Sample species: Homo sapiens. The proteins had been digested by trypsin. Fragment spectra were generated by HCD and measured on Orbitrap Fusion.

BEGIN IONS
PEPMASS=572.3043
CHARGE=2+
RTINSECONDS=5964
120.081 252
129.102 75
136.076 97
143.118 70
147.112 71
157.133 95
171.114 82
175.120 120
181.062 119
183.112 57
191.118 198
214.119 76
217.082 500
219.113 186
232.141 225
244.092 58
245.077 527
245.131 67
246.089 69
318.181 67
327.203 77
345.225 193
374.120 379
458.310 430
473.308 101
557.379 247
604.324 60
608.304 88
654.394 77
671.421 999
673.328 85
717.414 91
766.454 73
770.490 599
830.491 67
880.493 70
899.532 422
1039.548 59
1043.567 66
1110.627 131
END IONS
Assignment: DEEVNVLIGR (99%)
Modifications: none
Elemental formula: C48H82N14O18
Monoisotopic mass: 1142.5932 Da
Precursor mass error: +0.8 ppm
Backbone bonds with an ion: 8 of 9
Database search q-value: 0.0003
From protein: S-adenosylmethionine-dependent nucleotide dehydratase RSAD2 (RSAD2, Q8WXG1)
Location: 184-193
Species: Homo sapiens
Peptide ends: one end was not made by the enzyme
Order not fixed by the main ion series: D1-E2
Annotated peaks: int. IG-CO 143.118, int. IG 171.114, y(1) 175.120, int. VN 214.119, a(2) 217.082, y(2) 232.141, b(2) 245.077, int. NVL 327.203, y(3) 345.225, b(3) 374.120, y(4) 458.310, y(5) 557.379, y(6)-NH3 654.394, y(6) 671.421, y(7) 770.490, y(8) 899.532